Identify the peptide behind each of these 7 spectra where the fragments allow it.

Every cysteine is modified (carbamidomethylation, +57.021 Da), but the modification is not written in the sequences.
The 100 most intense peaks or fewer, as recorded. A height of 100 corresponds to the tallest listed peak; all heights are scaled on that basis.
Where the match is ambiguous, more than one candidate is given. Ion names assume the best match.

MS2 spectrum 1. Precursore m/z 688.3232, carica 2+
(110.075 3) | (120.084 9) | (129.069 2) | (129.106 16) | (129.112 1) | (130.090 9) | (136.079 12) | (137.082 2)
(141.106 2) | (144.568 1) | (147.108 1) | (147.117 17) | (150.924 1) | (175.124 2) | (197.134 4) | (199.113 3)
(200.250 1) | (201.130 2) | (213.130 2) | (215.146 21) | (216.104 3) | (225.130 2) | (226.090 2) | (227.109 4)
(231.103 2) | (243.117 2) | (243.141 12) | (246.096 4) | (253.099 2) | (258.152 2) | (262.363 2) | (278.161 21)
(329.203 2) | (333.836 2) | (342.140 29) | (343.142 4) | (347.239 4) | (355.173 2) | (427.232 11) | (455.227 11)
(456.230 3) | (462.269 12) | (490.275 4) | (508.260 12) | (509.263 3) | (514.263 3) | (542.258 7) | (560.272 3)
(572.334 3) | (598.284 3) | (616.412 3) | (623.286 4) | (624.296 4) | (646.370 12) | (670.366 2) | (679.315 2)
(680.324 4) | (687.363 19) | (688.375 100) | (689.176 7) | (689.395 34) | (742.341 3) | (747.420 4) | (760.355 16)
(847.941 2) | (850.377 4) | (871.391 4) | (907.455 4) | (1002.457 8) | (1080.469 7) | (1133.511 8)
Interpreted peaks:
1002.46 → y8
1133.51 → y9 +M
871.39 → y7-NH3
850.38 → b7-H2O
1080.47 → b9-H2O
679.32 → parent-H2O^2
ID: ELMNKHDTEMK - 0.60
Observed mass: 1374.632 Da

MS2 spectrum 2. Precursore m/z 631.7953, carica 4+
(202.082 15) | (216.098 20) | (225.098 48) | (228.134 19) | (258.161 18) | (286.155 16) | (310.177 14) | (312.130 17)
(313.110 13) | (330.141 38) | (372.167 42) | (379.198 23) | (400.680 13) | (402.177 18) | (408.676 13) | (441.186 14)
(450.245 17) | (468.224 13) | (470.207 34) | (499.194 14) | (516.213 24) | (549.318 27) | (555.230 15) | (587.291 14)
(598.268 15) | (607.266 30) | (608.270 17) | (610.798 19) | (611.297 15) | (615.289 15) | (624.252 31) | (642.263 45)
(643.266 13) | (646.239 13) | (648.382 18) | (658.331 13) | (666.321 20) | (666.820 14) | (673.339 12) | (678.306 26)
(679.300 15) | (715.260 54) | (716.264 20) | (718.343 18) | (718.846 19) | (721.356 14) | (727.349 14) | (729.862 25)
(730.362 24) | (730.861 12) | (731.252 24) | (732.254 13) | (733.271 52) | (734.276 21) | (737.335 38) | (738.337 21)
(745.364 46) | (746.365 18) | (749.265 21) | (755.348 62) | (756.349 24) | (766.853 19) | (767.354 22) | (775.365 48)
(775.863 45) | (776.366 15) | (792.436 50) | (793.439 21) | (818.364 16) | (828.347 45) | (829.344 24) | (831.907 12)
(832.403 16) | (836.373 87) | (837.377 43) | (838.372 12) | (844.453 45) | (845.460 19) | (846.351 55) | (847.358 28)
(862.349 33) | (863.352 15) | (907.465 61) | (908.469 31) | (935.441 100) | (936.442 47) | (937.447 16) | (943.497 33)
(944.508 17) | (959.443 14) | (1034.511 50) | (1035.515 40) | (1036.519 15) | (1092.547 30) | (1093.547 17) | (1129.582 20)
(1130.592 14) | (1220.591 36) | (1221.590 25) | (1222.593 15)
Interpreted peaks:
310.18 → y2 +YK
470.21 → y3 +C
607.27 → y4 +H
678.31 → y5 +A
836.37 → y7 +SA
935.44 → y8 +V
468.22 → y8^2
1034.51 → y9 +V
1220.59 → y10 +W
610.80 → y10^2
225.10 → b2 +SH
372.17 → b3 +F
646.24 → b6 +CGG
733.27 → b7 +S
846.35 → b8 +L
959.44 → b9 +I
818.36 → y7-H2O
666.32 → y11-NH3^2
715.26 → b7-H2O
828.35 → b8-H2O
202.08 → GGS internal
608.27 → y4 M+1
611.30 → y10^2 M+1
666.82 → y11-NH3^2 M+1
716.26 → b7-H2O M+1
734.28 → b7 M+1
829.34 → b8-H2O M+1
837.38 → y7 M+1
847.36 → b8 M+1
936.44 → y8 M+1
937.45 → y8 M+2
1035.52 → y9 M+1
1036.52 → y9 M+2
1221.59 → y10 M+1
1222.59 → y10 M+2
ID: SHFCGGSLISEQWVVSAAHCYK picked at isotope +1 - 0.90
Calculated mass: 2522.1471 Da | Intensity explained: 43% | From protein: Trypsin-3 (PRSS3, P35030) | Protein's organism: Homo sapiens | Observed mass: 2523.152 Da (M+1 peak)

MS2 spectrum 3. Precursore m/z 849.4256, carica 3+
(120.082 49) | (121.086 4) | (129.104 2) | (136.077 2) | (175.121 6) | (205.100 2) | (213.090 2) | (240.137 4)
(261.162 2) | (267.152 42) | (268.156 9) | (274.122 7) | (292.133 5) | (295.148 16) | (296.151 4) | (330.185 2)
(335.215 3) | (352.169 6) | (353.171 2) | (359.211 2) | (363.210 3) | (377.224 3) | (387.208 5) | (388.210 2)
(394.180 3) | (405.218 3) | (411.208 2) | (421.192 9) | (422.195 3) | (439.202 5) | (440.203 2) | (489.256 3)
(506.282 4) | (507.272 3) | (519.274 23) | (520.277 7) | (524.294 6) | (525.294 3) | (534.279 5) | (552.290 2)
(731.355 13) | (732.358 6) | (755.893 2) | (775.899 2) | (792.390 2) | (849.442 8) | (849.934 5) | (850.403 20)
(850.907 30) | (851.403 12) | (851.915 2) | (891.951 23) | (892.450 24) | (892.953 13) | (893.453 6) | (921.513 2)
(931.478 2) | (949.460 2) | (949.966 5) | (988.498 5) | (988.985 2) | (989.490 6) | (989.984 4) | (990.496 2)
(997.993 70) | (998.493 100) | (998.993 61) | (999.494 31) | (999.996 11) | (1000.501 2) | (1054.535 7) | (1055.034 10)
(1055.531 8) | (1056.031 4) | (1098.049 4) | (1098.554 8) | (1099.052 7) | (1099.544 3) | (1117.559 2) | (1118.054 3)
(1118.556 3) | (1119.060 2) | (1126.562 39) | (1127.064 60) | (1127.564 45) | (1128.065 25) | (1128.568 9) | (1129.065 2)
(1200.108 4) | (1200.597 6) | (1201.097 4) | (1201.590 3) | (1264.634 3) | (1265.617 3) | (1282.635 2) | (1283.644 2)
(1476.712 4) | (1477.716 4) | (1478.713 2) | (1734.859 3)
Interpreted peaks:
891.95 → y17^2
997.99 → y19^2 +PD
1054.54 → y20^2 +L
1098.05 → y21^2 +S
1126.56 → y22^2 +G
1200.11 → y23^2 +F
295.15 → b2 +FF
352.17 → b3 +G
439.20 → b4 +S
552.29 → b5 +L
330.19 → y6-NH3^2
988.99 → y19-H2O^2
989.49 → y19-NH3^2
1117.56 → y22-H2O^2
1118.05 → y22-NH3^2
421.19 → b4-H2O
534.28 → b5-H2O
267.15 → a2
120.08 → F immonium
121.09 → F immonium M+1
268.16 → a2 M+1
296.15 → b2 M+1
353.17 → b3 M+1
422.20 → b4-H2O M+1
440.20 → b4 M+1
892.45 → y17^2 M+1
892.95 → y17^2 M+2
893.45 → y17^2 M+3
989.98 → y19-NH3^2 M+1
998.49 → y19^2 M+1
998.99 → y19^2 M+2
999.49 → y19^2 M+3
1055.03 → y20^2 M+1
1055.53 → y20^2 M+2
1056.03 → y20^2 M+3
1098.55 → y21^2 M+1
1099.05 → y21^2 M+2
1099.54 → y21^2 M+3
1118.56 → y22-NH3^2 M+1
1119.06 → y22-NH3^2 M+2
1127.06 → y22^2 M+1
1127.56 → y22^2 M+2
1128.07 → y22^2 M+3
ID: FFGSLPDSWASGHSVPVVTVVRAM - 0.60
Observed mass: 2545.255 Da

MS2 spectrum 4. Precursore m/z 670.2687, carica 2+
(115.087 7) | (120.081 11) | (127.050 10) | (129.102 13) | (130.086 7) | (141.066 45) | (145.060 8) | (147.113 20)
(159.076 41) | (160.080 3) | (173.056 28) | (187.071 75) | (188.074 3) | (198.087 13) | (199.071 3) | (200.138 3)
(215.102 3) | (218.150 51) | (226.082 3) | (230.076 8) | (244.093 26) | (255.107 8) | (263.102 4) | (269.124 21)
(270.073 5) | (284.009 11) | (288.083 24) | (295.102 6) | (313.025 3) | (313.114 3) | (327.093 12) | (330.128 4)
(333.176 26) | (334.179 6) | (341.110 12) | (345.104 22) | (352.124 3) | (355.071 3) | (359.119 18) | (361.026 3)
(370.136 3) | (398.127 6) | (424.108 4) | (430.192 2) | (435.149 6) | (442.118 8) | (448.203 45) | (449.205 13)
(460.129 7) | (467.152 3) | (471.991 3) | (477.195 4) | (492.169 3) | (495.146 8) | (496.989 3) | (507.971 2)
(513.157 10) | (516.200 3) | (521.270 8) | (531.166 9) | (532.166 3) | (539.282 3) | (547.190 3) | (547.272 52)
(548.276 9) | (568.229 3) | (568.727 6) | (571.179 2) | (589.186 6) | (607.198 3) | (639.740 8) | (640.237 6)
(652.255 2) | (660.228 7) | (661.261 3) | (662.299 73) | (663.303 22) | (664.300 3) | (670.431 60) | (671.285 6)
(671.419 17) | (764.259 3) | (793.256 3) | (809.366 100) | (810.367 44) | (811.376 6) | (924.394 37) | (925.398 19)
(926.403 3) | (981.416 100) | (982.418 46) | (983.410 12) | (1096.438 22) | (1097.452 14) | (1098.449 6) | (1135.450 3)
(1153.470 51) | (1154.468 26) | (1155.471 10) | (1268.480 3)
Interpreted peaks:
147.11 → y1 +K
218.15 → y2 +A
333.18 → y3 +D
448.20 → y4 +D
547.27 → y5 +V
662.30 → y6 +D
809.37 → y7 +F
924.39 → y8 +D
981.42 → y9 +G
1096.44 → y10 +D
1153.47 → y11 +G
1268.48 → y12 +D
187.07 → b2 +AD
244.09 → b3 +G
359.12 → b4 +D
531.17 → b6 +GD
793.26 → b8 +FD
129.10 → y1-H2O
130.09 → y1-NH3
200.14 → y2-H2O
430.19 → y4-H2O
1135.45 → y11-H2O
568.23 → y11-H2O^2
568.73 → y11-NH3^2
226.08 → b3-H2O
341.11 → b4-H2O
398.13 → b5-H2O
513.16 → b6-H2O
660.23 → b7-H2O
159.08 → a2
661.26 → parent-H2O^2
145.06 → DG-CO internal
173.06 → DG internal
215.10 → DV internal
230.08 → GDG internal
263.10 → DF internal
288.08 → DGD internal
330.13 → DVD internal
345.10 → DGDG internal
435.15 → DGDF internal
477.20 → DFDV internal
120.08 → F immonium
160.08 → a2 M+1
188.07 → b2 M+1
334.18 → y3 M+1
449.21 → y4 M+1
532.17 → b6 M+1
548.28 → y5 M+1
663.30 → y6 M+1
664.30 → y6 M+2
810.37 → y7 M+1
811.38 → y7 M+2
925.40 → y8 M+1
926.40 → y8 M+2
982.42 → y9 M+1
1154.47 → y11 M+1
1155.47 → y11 M+2
ID: ADGDGDFDVDDAK - 0.99
Calculated mass: 1338.5212 Da | Intensity explained: 76% | From protein: Aspartyl/asparaginyl beta-hydroxylase (ASPH, Q12797) | Protein's organism: Homo sapiens | Observed mass: 1338.523 Da

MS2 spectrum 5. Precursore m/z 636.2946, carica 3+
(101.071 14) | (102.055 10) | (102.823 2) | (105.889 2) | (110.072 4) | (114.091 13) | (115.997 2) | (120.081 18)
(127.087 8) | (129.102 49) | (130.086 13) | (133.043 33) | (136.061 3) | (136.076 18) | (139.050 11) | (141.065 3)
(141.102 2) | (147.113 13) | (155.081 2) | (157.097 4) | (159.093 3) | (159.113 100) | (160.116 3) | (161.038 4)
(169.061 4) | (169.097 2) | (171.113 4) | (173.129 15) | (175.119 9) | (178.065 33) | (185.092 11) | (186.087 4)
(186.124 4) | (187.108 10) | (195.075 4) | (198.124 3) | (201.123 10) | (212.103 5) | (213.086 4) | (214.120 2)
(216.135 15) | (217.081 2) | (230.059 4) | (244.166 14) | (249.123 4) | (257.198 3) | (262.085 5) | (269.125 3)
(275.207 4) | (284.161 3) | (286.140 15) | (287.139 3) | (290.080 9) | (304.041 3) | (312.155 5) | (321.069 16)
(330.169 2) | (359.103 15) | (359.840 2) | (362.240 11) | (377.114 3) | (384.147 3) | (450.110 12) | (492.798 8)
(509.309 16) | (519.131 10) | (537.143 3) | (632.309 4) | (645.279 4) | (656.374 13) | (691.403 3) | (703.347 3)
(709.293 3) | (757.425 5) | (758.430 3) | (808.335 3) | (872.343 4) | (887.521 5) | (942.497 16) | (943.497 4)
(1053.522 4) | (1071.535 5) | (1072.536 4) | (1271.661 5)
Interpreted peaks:
147.11 → y1 +K
275.21 → y2 +K
362.24 → y3 +S
509.31 → y4 +F
656.37 → y5 +F
757.43 → y6 +T
942.50 → y8 +GQ
1071.54 → y9 +E
1271.66 → y11 +SL
187.11 → b2 +SV
129.10 → y1-H2O
130.09 → y1-NH3
257.20 → y2-H2O
1053.52 → y9-H2O
169.10 → b2-H2O
159.11 → a2
359.10 → CES-H2O internal
377.11 → CES internal
450.11 → CCE internal
537.14 → CCES internal
101.07 → Q immonium
102.06 → E immonium
120.08 → F immonium
133.04 → C(cam) immonium
160.12 → a2 M+1
758.43 → y6 M+1
943.50 → y8 M+1
1072.54 → y9 M+1
ID: SVCCESLEGQTFFSKK - 0.99
Calculated mass: 1905.8601 Da | Intensity explained: 53% | From protein: PDZ and LIM domain protein 5 (PDLIM5, Q96HC4) | Protein's organism: Homo sapiens | Observed mass: 1905.862 Da

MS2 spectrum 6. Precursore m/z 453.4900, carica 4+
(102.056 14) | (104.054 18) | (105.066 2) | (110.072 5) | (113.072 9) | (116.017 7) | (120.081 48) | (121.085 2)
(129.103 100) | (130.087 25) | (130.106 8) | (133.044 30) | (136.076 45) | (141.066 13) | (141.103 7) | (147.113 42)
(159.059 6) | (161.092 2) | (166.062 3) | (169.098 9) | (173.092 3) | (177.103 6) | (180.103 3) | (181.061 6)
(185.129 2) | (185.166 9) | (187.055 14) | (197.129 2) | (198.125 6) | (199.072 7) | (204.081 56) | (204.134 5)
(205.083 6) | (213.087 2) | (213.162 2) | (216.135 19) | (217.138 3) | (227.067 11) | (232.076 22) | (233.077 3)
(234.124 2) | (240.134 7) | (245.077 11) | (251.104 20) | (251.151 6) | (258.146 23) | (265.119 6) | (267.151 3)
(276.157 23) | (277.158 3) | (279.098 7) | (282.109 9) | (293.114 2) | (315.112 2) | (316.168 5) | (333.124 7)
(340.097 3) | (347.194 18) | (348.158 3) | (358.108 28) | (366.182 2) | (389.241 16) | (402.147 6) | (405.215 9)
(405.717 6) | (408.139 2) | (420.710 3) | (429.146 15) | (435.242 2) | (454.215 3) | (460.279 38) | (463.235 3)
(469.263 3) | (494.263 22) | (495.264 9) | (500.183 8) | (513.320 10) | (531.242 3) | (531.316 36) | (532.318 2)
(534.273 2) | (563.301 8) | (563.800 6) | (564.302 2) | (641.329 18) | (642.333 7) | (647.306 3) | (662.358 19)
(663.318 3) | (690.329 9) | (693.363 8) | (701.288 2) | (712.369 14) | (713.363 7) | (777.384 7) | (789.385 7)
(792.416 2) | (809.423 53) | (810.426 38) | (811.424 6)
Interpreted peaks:
147.11 → y1 +K
276.16 → y2 +E
347.19 → y3 +A
494.26 → y4 +F
641.33 → y5 +F
712.37 → y6 +A
809.42 → y7 +P
405.22 → y7^2
469.26 → y8^2 +K
563.30 → y10^2 +TS
792.42 → y14^2
129.10 → y1-H2O
130.09 → y1-NH3
258.15 → y2-H2O
315.11 → CAT-H2O internal
316.17 → PAF internal
333.12 → CAT internal
348.16 → FAE internal
366.18 → AFF internal
463.24 → PAFF internal
534.27 → PAFFA internal
663.32 → PAFFAE internal
102.06 → E immonium
120.08 → F immonium
133.04 → C(cam) immonium
121.09 → F immonium M+1
130.11 → y1-H2O M+1
277.16 → y2 M+1
405.72 → y7^2 M+1
495.26 → y4 M+1
563.80 → y10^2 M+1
564.30 → y10^2 M+2
642.33 → y5 M+1
810.43 → y7 M+1
811.42 → y7 M+2
ID: [+43.0058]-AIVKCATSKPAFFAEK - 0.90
Calculated mass: 1809.9447 Da | Intensity explained: 48% | From protein: Annexin A1 (ANXA1, P04083) | Protein's organism: Homo sapiens | Observed mass: 1809.931 Da

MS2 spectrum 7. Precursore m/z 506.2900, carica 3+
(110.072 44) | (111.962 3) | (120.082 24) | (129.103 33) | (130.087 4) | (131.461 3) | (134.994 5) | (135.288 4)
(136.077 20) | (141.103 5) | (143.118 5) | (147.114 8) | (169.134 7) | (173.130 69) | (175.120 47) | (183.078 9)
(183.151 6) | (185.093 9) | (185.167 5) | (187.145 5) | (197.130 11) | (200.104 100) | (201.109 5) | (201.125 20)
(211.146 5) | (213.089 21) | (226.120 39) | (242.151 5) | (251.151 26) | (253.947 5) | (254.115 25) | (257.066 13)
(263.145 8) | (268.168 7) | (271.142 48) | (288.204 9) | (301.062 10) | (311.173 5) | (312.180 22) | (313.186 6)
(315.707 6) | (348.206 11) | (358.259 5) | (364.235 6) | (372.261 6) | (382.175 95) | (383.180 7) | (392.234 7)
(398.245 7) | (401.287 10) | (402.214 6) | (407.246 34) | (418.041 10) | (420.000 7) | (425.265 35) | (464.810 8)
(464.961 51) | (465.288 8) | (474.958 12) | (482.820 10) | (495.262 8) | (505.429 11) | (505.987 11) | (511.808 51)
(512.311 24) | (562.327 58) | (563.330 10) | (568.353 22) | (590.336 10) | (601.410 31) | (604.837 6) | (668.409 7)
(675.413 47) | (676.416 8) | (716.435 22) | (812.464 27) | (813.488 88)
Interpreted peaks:
175.12 → y1 +R
312.18 → y2 +H
425.27 → y3 +L
562.33 → y4 +H
675.41 → y5 +L
812.46 → y6 +H
511.81 → y8^2 +PL
568.35 → y9^2 +L
183.08 → b2 +[-17.0265]-QA
254.12 → b3 +A
382.18 → b4 +Q
495.26 → b5 +L
226.12 → a3
271.14 → AAQ internal
348.21 → PLH internal
364.24 → LHL internal
110.07 → H immonium
313.19 → y2 M+1
383.18 → b4 M+1
512.31 → y8^2 M+1
563.33 → y4 M+1
676.42 → y5 M+1
ID: [-17.0265]-QAAQLPLHLHLHR - 0.99
Calculated mass: 1515.8423 Da | Intensity explained: 44% | From protein: Mitochondrial mRNA pseudouridine synthase RPUSD3 (RPUSD3, Q6P087) | Protein's organism: Homo sapiens | Observed mass: 1515.848 Da

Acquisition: In terms of species, the sample is from Homo sapiens. Spectra were acquired by HCD fragmentation.